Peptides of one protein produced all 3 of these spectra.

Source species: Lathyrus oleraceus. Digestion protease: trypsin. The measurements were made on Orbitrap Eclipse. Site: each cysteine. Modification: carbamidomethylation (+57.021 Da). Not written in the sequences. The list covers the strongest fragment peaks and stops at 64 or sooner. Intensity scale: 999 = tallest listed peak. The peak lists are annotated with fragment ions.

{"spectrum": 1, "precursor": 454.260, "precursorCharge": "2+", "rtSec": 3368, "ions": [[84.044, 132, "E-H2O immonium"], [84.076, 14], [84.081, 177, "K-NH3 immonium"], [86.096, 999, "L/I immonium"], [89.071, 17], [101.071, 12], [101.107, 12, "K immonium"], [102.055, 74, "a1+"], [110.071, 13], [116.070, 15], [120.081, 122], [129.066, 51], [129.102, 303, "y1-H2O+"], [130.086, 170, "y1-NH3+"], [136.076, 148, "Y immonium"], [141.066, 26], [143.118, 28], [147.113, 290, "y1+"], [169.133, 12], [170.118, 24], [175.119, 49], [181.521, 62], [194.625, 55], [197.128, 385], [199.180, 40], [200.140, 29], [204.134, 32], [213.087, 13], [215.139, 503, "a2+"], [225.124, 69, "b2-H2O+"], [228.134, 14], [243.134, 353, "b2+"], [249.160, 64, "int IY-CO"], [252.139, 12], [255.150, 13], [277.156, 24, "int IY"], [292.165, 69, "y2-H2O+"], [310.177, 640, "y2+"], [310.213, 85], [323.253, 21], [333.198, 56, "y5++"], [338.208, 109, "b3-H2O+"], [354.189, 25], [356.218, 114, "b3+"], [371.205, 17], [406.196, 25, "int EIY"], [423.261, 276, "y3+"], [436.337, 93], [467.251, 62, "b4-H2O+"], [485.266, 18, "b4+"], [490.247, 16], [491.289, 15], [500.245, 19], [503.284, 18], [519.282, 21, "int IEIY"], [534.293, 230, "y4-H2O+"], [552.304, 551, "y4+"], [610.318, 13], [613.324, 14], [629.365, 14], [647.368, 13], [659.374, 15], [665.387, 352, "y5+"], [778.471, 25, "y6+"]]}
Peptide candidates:
- ELIEIYK (99%)

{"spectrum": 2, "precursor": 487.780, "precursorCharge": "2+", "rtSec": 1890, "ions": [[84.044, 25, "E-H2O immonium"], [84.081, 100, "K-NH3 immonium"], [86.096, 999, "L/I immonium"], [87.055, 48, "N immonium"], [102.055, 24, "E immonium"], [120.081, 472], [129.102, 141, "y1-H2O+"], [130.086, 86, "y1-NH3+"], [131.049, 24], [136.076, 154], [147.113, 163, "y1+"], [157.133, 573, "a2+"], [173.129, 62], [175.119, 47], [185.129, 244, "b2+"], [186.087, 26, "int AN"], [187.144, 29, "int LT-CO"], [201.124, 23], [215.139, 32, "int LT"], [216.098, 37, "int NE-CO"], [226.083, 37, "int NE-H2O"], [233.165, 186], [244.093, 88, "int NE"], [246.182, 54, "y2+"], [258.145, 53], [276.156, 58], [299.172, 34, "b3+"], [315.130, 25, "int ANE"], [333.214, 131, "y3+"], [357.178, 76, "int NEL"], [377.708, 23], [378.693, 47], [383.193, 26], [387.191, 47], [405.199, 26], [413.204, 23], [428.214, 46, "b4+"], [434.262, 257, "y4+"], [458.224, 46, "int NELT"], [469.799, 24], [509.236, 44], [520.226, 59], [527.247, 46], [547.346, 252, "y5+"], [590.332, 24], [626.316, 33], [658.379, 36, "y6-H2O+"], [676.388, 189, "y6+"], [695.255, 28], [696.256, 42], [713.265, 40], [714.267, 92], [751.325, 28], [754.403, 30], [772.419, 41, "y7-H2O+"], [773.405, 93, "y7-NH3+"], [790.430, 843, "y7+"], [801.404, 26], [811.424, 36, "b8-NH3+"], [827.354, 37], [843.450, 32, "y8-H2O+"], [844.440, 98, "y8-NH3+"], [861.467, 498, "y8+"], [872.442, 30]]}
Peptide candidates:
- LANELTSVK (99%)

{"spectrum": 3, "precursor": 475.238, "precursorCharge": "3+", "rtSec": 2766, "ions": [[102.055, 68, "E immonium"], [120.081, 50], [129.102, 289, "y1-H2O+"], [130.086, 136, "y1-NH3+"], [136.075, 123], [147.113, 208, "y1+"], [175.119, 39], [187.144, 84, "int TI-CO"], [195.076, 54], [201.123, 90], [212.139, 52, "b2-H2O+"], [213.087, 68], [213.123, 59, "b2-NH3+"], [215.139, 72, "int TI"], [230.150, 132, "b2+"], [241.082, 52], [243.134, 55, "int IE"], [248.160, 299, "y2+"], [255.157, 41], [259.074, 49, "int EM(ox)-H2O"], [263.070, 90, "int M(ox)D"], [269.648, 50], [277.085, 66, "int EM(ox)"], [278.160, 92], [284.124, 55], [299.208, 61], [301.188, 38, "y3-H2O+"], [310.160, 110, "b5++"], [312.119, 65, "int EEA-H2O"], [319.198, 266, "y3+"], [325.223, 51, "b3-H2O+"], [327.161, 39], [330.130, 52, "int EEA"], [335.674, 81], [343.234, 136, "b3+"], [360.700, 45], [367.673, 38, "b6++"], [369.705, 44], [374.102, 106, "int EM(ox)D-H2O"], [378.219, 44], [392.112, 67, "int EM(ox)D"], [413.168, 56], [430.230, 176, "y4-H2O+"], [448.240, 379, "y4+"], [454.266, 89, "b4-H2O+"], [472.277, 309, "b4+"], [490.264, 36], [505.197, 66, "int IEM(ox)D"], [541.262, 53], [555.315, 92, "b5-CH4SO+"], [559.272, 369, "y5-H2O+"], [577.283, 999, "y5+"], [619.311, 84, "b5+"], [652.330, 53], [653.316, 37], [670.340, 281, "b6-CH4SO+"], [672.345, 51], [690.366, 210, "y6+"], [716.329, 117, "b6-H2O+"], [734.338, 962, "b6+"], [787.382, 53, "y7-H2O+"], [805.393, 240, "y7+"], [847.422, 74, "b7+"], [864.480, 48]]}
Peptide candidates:
- KTIEM(ox)DLEEATK (99%)

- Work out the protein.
  MAR-binding filament-like protein 1-1 (KIW84_074473, A0A9D4ZZZ5, Pisum sativum).

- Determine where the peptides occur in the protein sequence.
  LANELTSVK (602-610), ELIEIYK (640-646), KTIEMDLEEATK (684-695).

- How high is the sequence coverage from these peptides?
  That is 28 of 829 residues, so 3%.